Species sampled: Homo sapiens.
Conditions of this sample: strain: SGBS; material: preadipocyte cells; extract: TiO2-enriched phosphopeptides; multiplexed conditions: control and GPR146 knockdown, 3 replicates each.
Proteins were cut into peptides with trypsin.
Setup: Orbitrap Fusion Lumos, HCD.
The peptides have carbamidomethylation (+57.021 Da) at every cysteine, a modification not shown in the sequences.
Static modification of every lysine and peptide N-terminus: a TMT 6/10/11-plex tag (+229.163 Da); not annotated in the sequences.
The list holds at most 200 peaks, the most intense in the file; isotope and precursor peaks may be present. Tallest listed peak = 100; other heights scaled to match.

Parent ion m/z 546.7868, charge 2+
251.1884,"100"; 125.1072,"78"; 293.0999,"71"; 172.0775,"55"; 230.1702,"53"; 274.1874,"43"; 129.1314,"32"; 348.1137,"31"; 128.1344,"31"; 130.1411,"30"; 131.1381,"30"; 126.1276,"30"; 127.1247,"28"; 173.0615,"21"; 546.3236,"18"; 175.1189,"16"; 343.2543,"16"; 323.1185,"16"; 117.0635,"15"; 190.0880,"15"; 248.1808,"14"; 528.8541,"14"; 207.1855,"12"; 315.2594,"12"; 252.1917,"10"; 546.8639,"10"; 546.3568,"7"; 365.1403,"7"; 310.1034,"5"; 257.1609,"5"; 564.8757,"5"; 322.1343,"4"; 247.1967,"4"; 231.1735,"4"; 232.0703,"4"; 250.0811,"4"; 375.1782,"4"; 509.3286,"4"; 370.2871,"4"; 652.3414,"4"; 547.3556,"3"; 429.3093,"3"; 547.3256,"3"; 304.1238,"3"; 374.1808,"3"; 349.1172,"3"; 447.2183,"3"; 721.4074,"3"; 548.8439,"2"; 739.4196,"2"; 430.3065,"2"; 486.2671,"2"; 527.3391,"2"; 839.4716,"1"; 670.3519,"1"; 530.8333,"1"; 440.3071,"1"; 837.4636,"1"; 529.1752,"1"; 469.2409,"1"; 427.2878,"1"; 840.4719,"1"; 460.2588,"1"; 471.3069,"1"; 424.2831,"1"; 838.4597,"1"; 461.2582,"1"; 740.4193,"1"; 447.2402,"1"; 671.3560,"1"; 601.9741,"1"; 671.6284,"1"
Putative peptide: LPS(ph)PDVR [confident]
Modifications: phosphorylation on S3
Error: +1.0 ppm
Matched intensity: 38%
Cleavages seen: 5 of 6
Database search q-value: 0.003
Protein: Uncharacterized protein C1orf198 (C1orf198, Q9H425)
Species: Homo sapiens
Measured neutral mass: 1091.559 Da
Matched peaks:
126.13,tag reporter
127.12,tag reporter
128.13,tag reporter
129.13,tag reporter
130.14,tag reporter
131.14,tag reporter
175.12,y(1)
230.17,whole tag
231.17,whole tag isotope
257.16,y(2)-NH3
274.19,y(2)
315.26,a(1)
343.25,b(1)
440.31,b(2)
469.24,y(4)-NH3
486.27,y(4)
509.33,b(3)-H3PO4
652.34,y(6)-H3PO4
721.41,b(5)-H3PO4